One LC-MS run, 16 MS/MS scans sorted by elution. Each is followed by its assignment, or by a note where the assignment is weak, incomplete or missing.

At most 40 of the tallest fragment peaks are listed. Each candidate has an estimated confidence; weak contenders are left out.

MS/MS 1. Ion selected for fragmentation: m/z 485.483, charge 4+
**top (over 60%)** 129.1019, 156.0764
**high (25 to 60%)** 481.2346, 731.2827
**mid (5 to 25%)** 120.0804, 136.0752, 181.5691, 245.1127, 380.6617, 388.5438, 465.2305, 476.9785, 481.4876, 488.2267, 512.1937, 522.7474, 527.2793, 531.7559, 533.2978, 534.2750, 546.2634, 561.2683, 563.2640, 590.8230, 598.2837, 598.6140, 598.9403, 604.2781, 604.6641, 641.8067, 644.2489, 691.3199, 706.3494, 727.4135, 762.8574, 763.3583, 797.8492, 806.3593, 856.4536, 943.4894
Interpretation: KEIRSQLESHSDQNMH
Confidence in the match: fairly confident
Backbone bonds with an ion: 5 of 15 | Peptide ends: one end was not made by the enzyme
Fragment annotation: 156.0764 is y1, 644.2489 is y5, 731.2827 is y6, 561.2683 is y14 3+, 604.2781 is y15 3+, 512.1937 is y4-NH3, 481.2346 is prec-NH3 4+, 481.4876 is prec-NH3 4+ M+1

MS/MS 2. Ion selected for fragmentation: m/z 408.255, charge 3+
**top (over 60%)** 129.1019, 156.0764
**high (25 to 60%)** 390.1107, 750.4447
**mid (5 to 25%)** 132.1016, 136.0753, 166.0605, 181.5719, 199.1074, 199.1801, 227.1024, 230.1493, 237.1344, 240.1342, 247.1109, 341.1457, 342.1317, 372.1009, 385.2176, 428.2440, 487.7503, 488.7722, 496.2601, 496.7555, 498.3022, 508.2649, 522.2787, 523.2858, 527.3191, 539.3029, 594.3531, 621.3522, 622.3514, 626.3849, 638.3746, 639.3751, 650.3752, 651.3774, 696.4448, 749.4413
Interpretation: VAEKVVVITKH
Confidence in the match: confident
Backbone bonds with an ion: 6 of 10 | Peptide ends: one end was not made by the enzyme
Fragment annotation: 156.0764 is y1, 385.2176 is y3, 498.3022 is y4, 696.4448 is y6, 428.2440 is b4, 527.3191 is b5, 626.3849 is b6

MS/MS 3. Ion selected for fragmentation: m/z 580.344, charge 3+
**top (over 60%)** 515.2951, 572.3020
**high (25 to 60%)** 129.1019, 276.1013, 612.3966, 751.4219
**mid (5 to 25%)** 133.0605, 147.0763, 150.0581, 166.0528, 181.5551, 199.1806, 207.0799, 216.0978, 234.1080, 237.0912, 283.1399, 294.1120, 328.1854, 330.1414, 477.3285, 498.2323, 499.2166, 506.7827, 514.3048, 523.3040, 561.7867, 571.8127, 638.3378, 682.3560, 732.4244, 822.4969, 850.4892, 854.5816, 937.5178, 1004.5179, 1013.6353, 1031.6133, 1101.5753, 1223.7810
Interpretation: AKKSVKVIVVGNPANTN
Confidence in the match: fairly confident
Backbone bonds with an ion: 5 of 16 | Peptide ends: one end was not made by the enzyme
Fragment annotation: 133.0605 is y1, 234.1080 is y2, 854.5816 is b8, 477.3285 is b9 2+, 1223.7810 is b12, 612.3966 is b12 2+, 216.0978 is y2-H2O, 330.1414 is y3-H2O, 498.2323 is y5-H2O, 499.2166 is y5-NH3

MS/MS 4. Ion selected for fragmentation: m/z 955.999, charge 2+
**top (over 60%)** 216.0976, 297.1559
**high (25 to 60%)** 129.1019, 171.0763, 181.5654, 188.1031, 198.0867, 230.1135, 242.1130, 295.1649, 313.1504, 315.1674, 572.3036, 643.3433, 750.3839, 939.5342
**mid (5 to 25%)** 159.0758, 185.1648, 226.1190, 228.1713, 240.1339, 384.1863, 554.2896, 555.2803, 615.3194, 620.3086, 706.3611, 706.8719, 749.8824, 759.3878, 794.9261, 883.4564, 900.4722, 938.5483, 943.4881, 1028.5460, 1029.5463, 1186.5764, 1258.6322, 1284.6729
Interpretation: NTVKEAKEQTGATASVIY picked at isotope +1
Confidence in the match: fairly confident
Backbone bonds with an ion: 7 of 17
Fragment annotation: 295.1649 is y2, 216.0976 is b2, 315.1674 is b3, 572.3036 is b5, 643.3433 is b6, 900.4722 is b8, 1028.5460 is b9, 198.0867 is b2-H2O, 297.1559 is b3-H2O, 554.2896 is b5-H2O, 555.2803 is b5-NH3, 883.4564 is b8-NH3, 620.3086 is b12-H2O 2+, 706.3611 is b14-H2O 2+, 749.8824 is b15-H2O 2+, 750.3839 is b15-NH3 2+, 188.1031 is a2, 159.0758 is int TG, 228.1713 is int VK, 230.1135 is int QT, 1029.5463 is b9 M+1

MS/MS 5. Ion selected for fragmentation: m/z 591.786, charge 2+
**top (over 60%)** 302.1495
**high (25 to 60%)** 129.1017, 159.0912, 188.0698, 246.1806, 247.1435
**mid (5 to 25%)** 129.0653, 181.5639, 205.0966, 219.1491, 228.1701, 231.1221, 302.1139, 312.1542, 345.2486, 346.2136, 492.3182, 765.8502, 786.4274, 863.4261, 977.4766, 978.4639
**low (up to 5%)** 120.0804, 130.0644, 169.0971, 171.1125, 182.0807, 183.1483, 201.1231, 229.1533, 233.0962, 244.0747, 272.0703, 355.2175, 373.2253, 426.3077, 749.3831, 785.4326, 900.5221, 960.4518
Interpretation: KLMTSSTNNW picked at isotope +1
Confidence in the match: fairly confident
Backbone bonds with an ion: 4 of 9
Fragment annotation: 205.0966 is y1, 373.2253 is b3, 749.3831 is b7, 863.4261 is b8, 977.4766 is b9, 302.1139 is y2-NH3, 355.2175 is b3-H2O, 159.0912 is imm W

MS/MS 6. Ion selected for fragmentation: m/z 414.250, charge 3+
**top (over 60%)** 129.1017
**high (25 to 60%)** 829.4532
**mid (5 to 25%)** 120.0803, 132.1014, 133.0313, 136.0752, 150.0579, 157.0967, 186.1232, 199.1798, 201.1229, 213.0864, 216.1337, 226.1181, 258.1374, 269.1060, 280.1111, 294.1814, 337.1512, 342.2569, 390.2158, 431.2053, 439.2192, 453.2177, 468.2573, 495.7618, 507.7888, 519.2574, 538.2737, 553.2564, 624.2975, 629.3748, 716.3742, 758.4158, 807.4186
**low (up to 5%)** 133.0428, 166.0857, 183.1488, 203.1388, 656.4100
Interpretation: ILGKAENQVRL
Confidence in the match: confident
Backbone bonds with an ion: 5 of 10 | Peptide ends: one end was not made by the enzyme
Fragment annotation: 132.1014 is y1, 629.3748 is y5, 758.4158 is y6, 829.4532 is y7, 507.7888 is y9 2+, 199.1798 is a2

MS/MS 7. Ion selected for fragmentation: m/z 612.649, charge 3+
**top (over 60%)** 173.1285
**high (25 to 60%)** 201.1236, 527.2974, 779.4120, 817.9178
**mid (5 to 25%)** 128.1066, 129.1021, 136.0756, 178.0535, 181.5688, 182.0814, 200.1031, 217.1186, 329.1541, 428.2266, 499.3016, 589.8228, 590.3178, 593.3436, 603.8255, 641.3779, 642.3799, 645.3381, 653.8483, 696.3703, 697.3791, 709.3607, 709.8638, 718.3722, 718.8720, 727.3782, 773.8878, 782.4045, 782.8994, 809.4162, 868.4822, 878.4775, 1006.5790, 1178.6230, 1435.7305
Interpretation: SIAQEQGDKVGEARALY picked at isotope +1
Confidence in the match: confident
Backbone bonds with an ion: 10 of 16
Fragment annotation: 182.0814 is y1, 593.3436 is y5, 779.4120 is y7, 878.4775 is y8, 1006.5790 is y9, 1178.6230 is y11, 589.8228 is y11 2+, 653.8483 is y12 2+, 1435.7305 is y13, 718.3722 is y13 2+, 782.4045 is y14 2+, 817.9178 is y15 2+, 201.1236 is b2, 645.3381 is y12-NH3 2+, 709.3607 is y13-H2O 2+, 709.8638 is y13-NH3 2+, 773.8878 is y14-NH3 2+, 809.4162 is y15-NH3 2+, 173.1285 is a2, 200.1031 is int AQ, 428.2266 is int EARA, 136.0756 is imm Y, 718.8720 is y13 2+ M+1, 782.8994 is y14 2+ M+1

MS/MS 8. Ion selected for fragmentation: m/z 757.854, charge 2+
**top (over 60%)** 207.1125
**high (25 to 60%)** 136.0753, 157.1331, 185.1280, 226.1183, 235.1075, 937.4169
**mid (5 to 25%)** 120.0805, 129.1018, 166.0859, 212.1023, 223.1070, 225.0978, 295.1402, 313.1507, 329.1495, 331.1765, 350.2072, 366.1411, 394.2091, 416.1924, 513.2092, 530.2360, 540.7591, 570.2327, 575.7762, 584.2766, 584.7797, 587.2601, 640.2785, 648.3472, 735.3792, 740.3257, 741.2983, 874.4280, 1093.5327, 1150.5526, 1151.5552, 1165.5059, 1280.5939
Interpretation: SFEGPEKVHSSYF picked at isotope +1
Confidence in the match: confident
Backbone bonds with an ion: 6 of 12
Fragment annotation: 166.0859 is y1, 329.1495 is y2, 640.2785 is y5, 1093.5327 is y9, 1150.5526 is y10, 575.7762 is y10 2+, 235.1075 is b2, 874.4280 is b8, 540.7591 is b10-H2O 2+, 584.2766 is b11-H2O 2+, 207.1125 is a2, 225.0978 is int HS, 120.0805 is imm F, 136.0753 is imm Y, 584.7797 is b11-H2O 2+ M+1, 1151.5552 is y10 M+1

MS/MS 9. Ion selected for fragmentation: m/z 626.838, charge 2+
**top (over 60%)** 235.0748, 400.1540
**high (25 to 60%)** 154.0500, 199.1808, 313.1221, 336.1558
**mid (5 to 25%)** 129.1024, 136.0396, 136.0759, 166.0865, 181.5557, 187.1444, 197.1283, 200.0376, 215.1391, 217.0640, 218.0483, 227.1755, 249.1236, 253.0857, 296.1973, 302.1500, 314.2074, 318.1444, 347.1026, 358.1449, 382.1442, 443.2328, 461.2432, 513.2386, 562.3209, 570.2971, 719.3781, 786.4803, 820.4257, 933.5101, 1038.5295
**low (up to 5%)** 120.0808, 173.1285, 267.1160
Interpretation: ITASEALKHPW
Confidence in the match: leaning
Fragment annotation: 302.1500 is y2, 1038.5295 is y9, 570.2971 is y10 2+, 215.1391 is b2, 197.1283 is b2-H2O, 933.5101 is b9-H2O, 187.1444 is a2

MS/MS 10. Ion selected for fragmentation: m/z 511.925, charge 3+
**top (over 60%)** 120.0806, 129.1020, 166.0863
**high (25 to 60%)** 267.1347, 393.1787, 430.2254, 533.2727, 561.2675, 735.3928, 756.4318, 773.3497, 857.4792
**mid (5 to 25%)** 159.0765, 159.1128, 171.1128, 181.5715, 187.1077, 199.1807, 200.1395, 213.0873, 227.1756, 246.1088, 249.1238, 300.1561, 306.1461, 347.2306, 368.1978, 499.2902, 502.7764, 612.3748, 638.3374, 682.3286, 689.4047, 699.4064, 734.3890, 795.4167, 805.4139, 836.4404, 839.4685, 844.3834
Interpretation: RLC[Carbamidomethyl]MPDANEVKSL picked at isotope +1
Confidence in the match: fairly confident
Backbone bonds with an ion: 5 of 12
Fragment annotation: 347.2306 is y3, 430.2254 is b3, 561.2675 is b4, 773.3497 is b6, 844.3834 is b7, 533.2727 is a4

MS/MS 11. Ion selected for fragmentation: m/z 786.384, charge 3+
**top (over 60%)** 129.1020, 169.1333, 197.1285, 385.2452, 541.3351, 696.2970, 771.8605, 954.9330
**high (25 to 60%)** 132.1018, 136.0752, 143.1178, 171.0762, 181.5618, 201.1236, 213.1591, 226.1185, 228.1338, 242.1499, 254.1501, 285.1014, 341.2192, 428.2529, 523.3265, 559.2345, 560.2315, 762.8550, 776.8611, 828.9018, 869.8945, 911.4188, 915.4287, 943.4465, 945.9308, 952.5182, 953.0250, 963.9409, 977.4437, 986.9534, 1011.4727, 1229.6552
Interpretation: M[Oxidation]HIQC[Carbamidomethyl]TKPDTVGSALNDSPVGL picked at isotope +1
Confidence in the match: fairly confident
Backbone bonds with an ion: 6 of 21
Fragment annotation: 132.1018 is y1, 385.2452 is y4, 1229.6552 is y13, 285.1014 is b2, 915.4287 is b7, 771.8605 is b14 2+, 762.8550 is b14-H2O 2+, 977.4437 is b18-H2O 2+

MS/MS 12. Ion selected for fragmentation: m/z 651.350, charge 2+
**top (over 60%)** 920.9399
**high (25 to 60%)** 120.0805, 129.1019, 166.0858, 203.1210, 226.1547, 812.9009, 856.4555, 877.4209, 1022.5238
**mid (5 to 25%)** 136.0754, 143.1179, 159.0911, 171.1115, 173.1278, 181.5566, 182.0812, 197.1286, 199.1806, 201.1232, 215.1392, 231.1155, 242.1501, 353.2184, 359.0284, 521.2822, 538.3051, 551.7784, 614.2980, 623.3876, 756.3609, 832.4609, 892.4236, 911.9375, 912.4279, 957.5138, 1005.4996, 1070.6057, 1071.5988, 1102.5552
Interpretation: LQAHALTTEGIF picked at isotope +1
Confidence in the match: leaning
Fragment annotation: 166.0858 is y1, 242.1501 is b2, 521.2822 is b5, 1022.5238 is b10, 1005.4996 is b10-NH3, 120.0805 is imm F

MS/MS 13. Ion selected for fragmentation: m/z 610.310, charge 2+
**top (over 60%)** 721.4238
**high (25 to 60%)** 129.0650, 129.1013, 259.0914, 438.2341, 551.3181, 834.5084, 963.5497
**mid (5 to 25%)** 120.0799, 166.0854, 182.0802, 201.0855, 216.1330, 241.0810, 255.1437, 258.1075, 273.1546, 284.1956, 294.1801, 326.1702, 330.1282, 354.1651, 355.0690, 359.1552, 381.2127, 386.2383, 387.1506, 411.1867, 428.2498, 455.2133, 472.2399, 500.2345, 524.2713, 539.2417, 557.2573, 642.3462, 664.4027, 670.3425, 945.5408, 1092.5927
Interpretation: NNVELNAGQIF picked at isotope +1
Confidence in the match: doubtful
Competing matches: PETTQLM[Oxidation]ILSA - doubtful
More than one sequence is compatible with the scan.
Fragment annotation for the first candidate: 166.0854 is y1, 120.0799 is imm F

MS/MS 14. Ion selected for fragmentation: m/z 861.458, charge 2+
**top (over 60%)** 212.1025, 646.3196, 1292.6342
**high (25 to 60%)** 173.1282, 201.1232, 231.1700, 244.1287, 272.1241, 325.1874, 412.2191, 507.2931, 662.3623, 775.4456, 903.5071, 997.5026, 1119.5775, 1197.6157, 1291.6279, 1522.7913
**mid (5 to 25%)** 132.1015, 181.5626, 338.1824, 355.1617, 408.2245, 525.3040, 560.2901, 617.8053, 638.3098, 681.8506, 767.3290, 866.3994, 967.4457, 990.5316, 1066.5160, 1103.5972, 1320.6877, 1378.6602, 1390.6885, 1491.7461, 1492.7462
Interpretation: ISPNITVHLQSEN[Deamidated]GVL
Confidence in the match: tentative
Competing matches: ISPNITVHLQ[Deamidated]SENGVL - doubtful
The peaks do not settle the modification site.
Fragment annotation for the first candidate: 132.1015 is y1, 231.1700 is y2, 997.5026 is y9, 1197.6157 is y11, 201.1232 is b2, 412.2191 is b4, 525.3040 is b5, 1491.7461 is b14, 507.2931 is b5-H2O, 173.1282 is a2, 272.1241 is int N[Deamidated]GV, 325.1874 is int PNI, 338.1824 is int TVH, 662.3623 is int PNITVH, 1492.7462 is b14 M+1

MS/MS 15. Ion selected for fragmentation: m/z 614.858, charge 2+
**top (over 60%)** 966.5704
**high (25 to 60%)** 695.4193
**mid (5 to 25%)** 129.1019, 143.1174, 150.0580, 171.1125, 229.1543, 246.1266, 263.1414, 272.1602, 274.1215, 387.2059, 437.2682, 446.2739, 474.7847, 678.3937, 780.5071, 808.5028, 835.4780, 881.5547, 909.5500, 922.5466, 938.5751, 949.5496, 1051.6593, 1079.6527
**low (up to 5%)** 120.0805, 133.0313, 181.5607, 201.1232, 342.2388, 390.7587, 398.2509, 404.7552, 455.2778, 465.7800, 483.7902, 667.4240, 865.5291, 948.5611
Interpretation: QLRPSLITGIM
Confidence in the match: confident
Backbone bonds with an ion: 6 of 10 | Peptide ends: one end was not made by the enzyme
Fragment annotation: 150.0580 is y1, 263.1414 is y2, 398.2509 is b3, 695.4193 is b6, 808.5028 is b7, 404.7552 is b7 2+, 909.5500 is b8, 455.2778 is b8 2+, 966.5704 is b9, 483.7902 is b9 2+, 1079.6527 is b10, 678.3937 is b6-NH3, 446.2739 is b8-H2O 2+, 948.5611 is b9-H2O, 949.5496 is b9-NH3, 474.7847 is b9-H2O 2+, 667.4240 is a6, 780.5071 is a7, 881.5547 is a8, 938.5751 is a9, 1051.6593 is a10, 143.1174 is int GI-CO, 171.1125 is int GI, 201.1232 is int SL, 272.1602 is int ITG

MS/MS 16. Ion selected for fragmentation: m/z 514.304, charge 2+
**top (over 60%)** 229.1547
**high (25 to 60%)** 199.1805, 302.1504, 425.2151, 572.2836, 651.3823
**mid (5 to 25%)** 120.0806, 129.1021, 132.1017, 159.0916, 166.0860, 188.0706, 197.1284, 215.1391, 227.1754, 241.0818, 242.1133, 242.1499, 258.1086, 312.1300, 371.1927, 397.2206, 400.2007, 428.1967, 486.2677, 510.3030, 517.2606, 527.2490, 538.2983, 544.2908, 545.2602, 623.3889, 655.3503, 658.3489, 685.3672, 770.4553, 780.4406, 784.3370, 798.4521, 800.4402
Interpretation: LLSSHLFPL picked at isotope +1
Confidence in the match: fairly confident
Backbone bonds with an ion: 5 of 8
Fragment annotation: 132.1017 is y1, 229.1547 is y2, 227.1754 is b2, 538.2983 is b5, 651.3823 is b6, 798.4521 is b7, 780.4406 is b7-H2O, 199.1805 is a2, 510.3030 is a5, 623.3889 is a6, 770.4553 is a7, 312.1300 is int SSH, 425.2151 is int LSSH, 120.0806 is imm F

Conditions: The specimen is from Homo sapiens. Sarkosyl-insoluble, pronase-treated TDP-43 filaments dissolved in HFIP, reduced, alkylated, chymotrypsin-digested, STAGE-tip fractionated; nanoLC C18 (HSS T3) on Orbitrap Eclipse, DDA HCD MS2. Protease used: chymotrypsin. Peptides were fragmented with HCD and the spectra were recorded on Orbitrap Eclipse.